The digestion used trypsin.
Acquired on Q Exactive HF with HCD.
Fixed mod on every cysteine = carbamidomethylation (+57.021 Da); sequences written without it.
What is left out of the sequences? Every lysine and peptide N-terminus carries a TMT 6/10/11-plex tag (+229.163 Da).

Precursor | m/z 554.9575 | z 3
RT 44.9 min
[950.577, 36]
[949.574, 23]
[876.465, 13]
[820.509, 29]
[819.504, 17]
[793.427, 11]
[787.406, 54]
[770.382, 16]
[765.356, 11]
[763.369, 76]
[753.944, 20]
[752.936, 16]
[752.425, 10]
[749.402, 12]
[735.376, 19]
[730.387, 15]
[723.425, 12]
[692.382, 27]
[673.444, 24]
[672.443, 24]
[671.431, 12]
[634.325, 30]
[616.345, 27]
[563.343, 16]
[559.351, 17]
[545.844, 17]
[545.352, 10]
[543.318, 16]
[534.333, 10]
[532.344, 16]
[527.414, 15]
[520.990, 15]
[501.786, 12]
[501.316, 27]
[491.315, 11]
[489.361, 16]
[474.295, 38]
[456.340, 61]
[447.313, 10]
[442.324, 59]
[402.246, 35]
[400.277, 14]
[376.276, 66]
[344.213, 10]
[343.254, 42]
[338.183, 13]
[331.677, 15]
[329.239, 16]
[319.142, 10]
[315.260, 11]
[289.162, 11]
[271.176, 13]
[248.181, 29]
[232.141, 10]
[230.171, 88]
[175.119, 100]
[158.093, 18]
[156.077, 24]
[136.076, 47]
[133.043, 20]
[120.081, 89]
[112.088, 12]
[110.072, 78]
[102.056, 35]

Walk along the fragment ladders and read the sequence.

A precursor at m/z 554.9575 with charge 3+ means a neutral mass of 1661.851 Da.

The y series is read from the C-terminus and starts from water plus a proton (19.018):
y1 175.119: +156.101 = R
y2 289.162: +114.043 = N
y3 402.246: +113.084 = L/I
y4 501.316: +99.070 = V
y5 616.345: +115.029 = D
y6 730.387: +114.042 = N
y7 787.406: +57.019 = G
Gap between the last y ion and the whole peptide (MH+): 875.45 = an unread stretch

We read the b series from the N-terminus, starting from a proton (1.007):
b1 343.254: +342.247 = L/I with the terminal +229.16
b2 474.295: +131.041 = M
b3 634.325: +160.030 = C(+57.02)
b4 763.369: +129.044 = E

Across the two ladders, b 763.369 to the complement of y 787.406: 113.09 = L/I

The assignment is LMCELGNDVINR, and calculation gives its mass as 1661.843 Da. Telling L from I takes more than these masses.

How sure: confident, 99%
Marked peaks:
- imm E, 102.06
- imm R-NH3, 112.09
- imm C(cam), 133.04
- y1-NH3, 158.09
- y1, 175.12
- cleaved tag, 230.17
- y2, 289.16
- a1, 315.26
- b1, 343.25
- y3, 402.25
- b2, 474.30
- y4, 501.32
- y5, 616.35
- b3, 634.33
- y6, 730.39
- a4, 735.38
- b4, 763.37
- y7-NH3, 770.38
- y7, 787.41